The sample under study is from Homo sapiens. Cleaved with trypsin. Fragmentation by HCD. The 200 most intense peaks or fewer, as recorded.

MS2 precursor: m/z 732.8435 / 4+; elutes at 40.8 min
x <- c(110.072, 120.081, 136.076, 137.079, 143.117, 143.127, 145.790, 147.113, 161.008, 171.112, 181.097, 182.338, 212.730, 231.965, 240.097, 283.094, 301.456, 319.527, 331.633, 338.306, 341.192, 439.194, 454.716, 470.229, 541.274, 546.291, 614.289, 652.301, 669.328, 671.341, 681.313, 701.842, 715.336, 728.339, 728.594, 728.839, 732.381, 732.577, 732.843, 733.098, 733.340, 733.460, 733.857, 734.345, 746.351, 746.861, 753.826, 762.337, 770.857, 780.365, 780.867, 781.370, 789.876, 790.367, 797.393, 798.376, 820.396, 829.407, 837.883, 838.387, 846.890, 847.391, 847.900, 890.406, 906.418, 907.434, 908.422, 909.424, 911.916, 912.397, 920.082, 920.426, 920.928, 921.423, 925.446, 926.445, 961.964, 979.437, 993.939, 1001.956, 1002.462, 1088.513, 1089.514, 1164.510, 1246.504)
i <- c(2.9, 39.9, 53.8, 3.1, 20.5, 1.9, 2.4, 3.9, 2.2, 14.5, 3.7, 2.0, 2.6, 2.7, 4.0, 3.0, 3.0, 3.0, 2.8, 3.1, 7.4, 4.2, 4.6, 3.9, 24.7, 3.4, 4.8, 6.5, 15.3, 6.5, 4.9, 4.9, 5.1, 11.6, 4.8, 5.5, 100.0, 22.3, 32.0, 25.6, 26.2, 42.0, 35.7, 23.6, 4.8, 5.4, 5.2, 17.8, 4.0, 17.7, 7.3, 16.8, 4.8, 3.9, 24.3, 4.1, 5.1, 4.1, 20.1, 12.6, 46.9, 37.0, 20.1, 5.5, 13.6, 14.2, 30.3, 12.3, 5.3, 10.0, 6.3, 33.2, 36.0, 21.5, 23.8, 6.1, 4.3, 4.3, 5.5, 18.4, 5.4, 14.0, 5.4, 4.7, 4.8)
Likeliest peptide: AVETKDERFEQSASNFYQQQAEGHK with an M+1 precursor (probable, 90%)
Elemental formula: C125H187N37O45
Calculated mass: 2926.3482 Da
Share of listed intensity explained: 58%
Protein match: Bridging integrator 2 (BIN2, Q9UBW5)
Residues: 35-59
Organism: Homo sapiens
Order not fixed by the main ion series: A1-V2, E3-A13, G23-H24
Identified fragments: 136.076 = immonium Y, 846.890 = b15^2+, 120.081 = immonium F, 847.391 = b15^2+ iso1, 920.928 = b16^2+ iso1, 920.426 = b16^2+, 908.422 = y8-NH3, 541.274 = y5, 797.393 = y7, 925.446 = y8, 921.423 = b16^2+ iso2, 143.117 = a2, 847.900 = b15^2+ iso2, 837.883 = b15-H2O^2+, 1001.956 = b17^2+, 780.365 = y7-NH3, 781.370 = y7-NH3 iso1, 669.328 = y6, 171.112 = b2, 907.434 = y8-H2O, 1088.513 = y9, 838.387 = b15-H2O^2+ iso1, 909.424 = y8-NH3 iso1, 728.339 = prec-NH3^4+, 341.192 = y3, 652.301 = y6-NH3, 926.445 = y8 iso1, 728.839 = prec-NH3^4+ iso2, 1002.462 = b17^2+ iso1, 1089.514 = y9 iso1, 911.916 = b16-NH3^2+, 701.842 = b12-H2O^2+, 789.876 = b14^2+, 728.594 = prec-NH3^4+ iso1, 746.351 = b13^2+, 454.716 = y8-NH3^2+, 439.194 = FYQ internal, 147.113 = y1, 470.229 = y4, 181.097 = y5^3+, 137.079 = immonium Y iso1, 110.072 = immonium H